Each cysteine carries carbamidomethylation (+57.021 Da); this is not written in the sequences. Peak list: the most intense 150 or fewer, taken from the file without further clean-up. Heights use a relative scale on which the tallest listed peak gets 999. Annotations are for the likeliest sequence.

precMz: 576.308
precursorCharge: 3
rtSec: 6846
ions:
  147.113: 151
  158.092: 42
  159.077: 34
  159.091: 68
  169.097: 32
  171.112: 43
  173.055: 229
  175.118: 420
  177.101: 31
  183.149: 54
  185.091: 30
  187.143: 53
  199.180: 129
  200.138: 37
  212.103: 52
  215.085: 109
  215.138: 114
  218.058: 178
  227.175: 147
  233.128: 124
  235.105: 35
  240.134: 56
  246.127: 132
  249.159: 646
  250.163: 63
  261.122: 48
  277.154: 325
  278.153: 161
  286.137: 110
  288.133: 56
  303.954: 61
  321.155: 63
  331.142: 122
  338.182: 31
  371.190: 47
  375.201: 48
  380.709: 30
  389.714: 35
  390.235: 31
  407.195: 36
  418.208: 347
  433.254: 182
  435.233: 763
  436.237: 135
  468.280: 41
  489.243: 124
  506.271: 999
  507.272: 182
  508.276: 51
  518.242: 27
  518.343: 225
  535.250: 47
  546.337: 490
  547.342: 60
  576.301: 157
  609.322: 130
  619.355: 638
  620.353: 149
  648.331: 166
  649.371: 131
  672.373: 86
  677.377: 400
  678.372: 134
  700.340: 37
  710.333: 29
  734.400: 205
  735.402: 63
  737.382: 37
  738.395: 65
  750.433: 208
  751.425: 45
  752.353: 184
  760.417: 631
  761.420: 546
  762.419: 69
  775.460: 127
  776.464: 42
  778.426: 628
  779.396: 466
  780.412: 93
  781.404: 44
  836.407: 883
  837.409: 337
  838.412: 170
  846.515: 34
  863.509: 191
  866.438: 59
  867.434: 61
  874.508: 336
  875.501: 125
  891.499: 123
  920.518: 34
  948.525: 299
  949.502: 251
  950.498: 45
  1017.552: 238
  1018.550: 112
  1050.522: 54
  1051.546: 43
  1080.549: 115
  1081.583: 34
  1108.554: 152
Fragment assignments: [(158.092, "y1-17"), (169.097, "int(AP)"), (171.112, "int(LG)"), (175.118, "y1"), (187.143, "int(TL-28)"), (215.138, "int(TL)"), (218.058, "int(GC)"), (233.128, "int(PY-28)"), (249.159, "int(LY-28)"), (250.163, "int(LY-28) iso1"), (261.122, "int(PY)"), (277.154, "int(LY)"), (321.155, "y2-17"), (331.142, "int(LGC)"), (338.182, "y2"), (380.709, "b6-18(2+)"), (389.714, "b6(2+)"), (390.235, "int(LYI)"), (418.208, "y3-17"), (433.254, "b3"), (435.233, "y3"), (436.237, "y3 iso1"), (489.243, "y4-17"), (506.271, "y4"), (507.272, "y4 iso1"), (508.276, "y4 iso2"), (518.343, "a4"), (546.337, "b4"), (547.342, "b4 iso1"), (619.355, "y5"), (620.353, "y5 iso1"), (677.377, "b5"), (750.433, "a6"), (760.417, "b6-18"), (761.420, "b6-18 iso1"), (762.419, "b6-18 iso2"), (778.426, "b6"), (836.407, "y7"), (837.409, "y7 iso1"), (838.412, "y7 iso2"), (863.509, "a7"), (891.499, "b7"), (948.525, "b8"), (949.502, "y8"), (950.498, "y8 iso1"), (1108.554, "b9")]
Leading candidate: RLYIMTLGCLAPYR, confident
Elemental formula: C78H127N21O19S2; Monoisotopic mass: 1725.9059 Da; Matched intensity: 68%

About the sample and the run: Species: Homo sapiens. The peptides result from digestion with trypsin. The data come from Q Exactive HF.